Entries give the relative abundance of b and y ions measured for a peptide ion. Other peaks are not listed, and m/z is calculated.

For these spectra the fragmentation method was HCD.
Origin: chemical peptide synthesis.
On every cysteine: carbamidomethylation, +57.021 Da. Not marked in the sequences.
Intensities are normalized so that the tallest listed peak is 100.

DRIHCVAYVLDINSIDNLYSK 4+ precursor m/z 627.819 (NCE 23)
147.113 2 y(1)
234.145 5 y(2)
341.658 2 b(5)(2+)
391.192 3 b(6)(2+)
397.208 6 y(3)
426.711 9 b(7)(2+)
448.224 4 b(11)(3+)
470.243 3 y(8)(2+)
485.919 2 b(12)(3+)
508.243 15 b(8)(2+)
510.292 2 y(4)
522.278 1 b(4)
523.933 2 b(13)(3+)
527.264 6 y(9)(2+)
552.944 9 b(14)(3+)
557.777 24 b(9)(2+)
583.806 2 y(10)(2+)
614.319 9 b(10)(2+)
628.981 1 b(16)(3+)
671.832 100 b(11)(2+)
704.690 1 b(18)(3+)
728.374 16 b(12)(2+)
739.362 45 y(6)
781.377 1 b(6)
785.396 13 b(13)(2+)
828.912 10 b(14)(2+)
828.928 10 y(14)(2+)
852.446 18 y(7)
885.454 2 b(15)(2+)
939.478 18 y(8)
999.989 2 b(17)(2+)
1015.478 1 b(8)
1053.521 13 y(9)
1056.531 1 b(18)(2+)
1114.546 1 b(9)

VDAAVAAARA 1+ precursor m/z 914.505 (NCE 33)
215.103 2 b(2)
246.156 3 y(2)
286.140 14 b(3)
317.193 3 y(3)
357.177 31 b(4)
388.230 3 y(4)
456.245 11 b(5)
459.267 3 y(5)
527.282 6 b(6)
558.336 3 y(6)
598.320 6 b(7)
629.373 13 y(7)
669.357 3 b(8)
700.410 100 y(8)
825.458 9 b(9)

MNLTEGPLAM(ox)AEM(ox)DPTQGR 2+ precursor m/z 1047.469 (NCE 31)
175.119 6 y(1)
232.140 18 y(2)
246.091 55 b(2)
359.175 19 b(3)
360.199 7 y(3)
460.222 8 b(4)
461.247 2 y(4)
558.299 100 y(5)
589.265 4 b(5)
646.286 5 b(6)
673.326 12 y(6)
724.829 12 y(13)(2+)
753.340 10 y(14)(2+)
820.362 14 y(7)
856.423 2 b(8)
927.460 4 b(9)
949.404 14 y(8)
1020.441 22 y(9)
1074.496 1 b(10)
1167.477 18 y(10)
1238.514 15 y(11)
1448.651 10 y(13)
1505.672 13 y(14)
1634.715 2 y(15)

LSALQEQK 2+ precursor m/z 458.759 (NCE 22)
147.113 6 y(1)
201.123 51 b(2)
272.160 12 b(3)
275.171 4 y(2)
323.182 3 y(5)(2+)
358.701 11 y(6)(2+)
385.245 5 b(4)
402.217 7 y(7)(2+)
404.214 10 y(3)
513.303 3 b(5)
532.273 29 y(4)
642.346 2 b(6)
645.357 32 y(5)
716.394 100 y(6)
770.404 3 b(7)
803.426 75 y(7)

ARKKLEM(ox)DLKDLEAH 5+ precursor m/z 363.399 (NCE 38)
156.077 100 y(1)
227.114 29 y(2)
228.146 9 b(2)
235.124 1 y(4)(2+)
242.671 4 b(4)(2+)
299.213 5 b(5)(2+)
356.156 7 y(3)
356.240 7 b(3)
356.685 2 y(6)(2+)
363.735 5 b(6)(2+)
413.227 1 y(7)(2+)
437.252 2 b(7)(2+)
469.241 3 y(4)
484.335 9 b(4)
494.766 4 b(8)(2+)
551.308 1 b(9)(2+)
584.267 4 y(5)
597.419 2 b(5)
712.362 1 y(6)
726.462 1 b(6)
988.524 1 b(8)

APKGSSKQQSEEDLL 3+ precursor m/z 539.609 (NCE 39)
132.102 100 y(1)
169.097 22 b(2)
245.186 8 y(2)
297.192 11 b(3)
328.690 1 b(7)(2+)
354.214 7 b(4)
392.719 3 b(8)(2+)
441.246 5 b(5)
456.749 4 b(9)(2+)
500.265 4 b(10)(2+)
528.278 4 b(6)
564.786 6 b(11)(2+)
588.791 1 y(10)(2+)
629.307 5 b(12)(2+)
656.373 6 b(7)
686.821 13 b(13)(2+)
784.431 4 b(8)
833.389 1 y(7)
912.490 5 b(9)
961.447 2 y(8)
999.522 1 b(10)
1128.564 1 b(11)
1372.634 1 b(13)

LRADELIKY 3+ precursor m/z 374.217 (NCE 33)
182.081 6 y(1)
228.632 4 b(4)(2+)
268.676 1 y(4)(2+)
270.192 12 b(2)
293.153 11 b(5)(2+)
310.176 54 y(2)
341.230 6 b(3)
406.237 1 b(7)(2+)
423.260 18 y(3)
456.257 100 b(4)
536.344 2 y(4)
585.299 72 b(5)
698.383 9 b(6)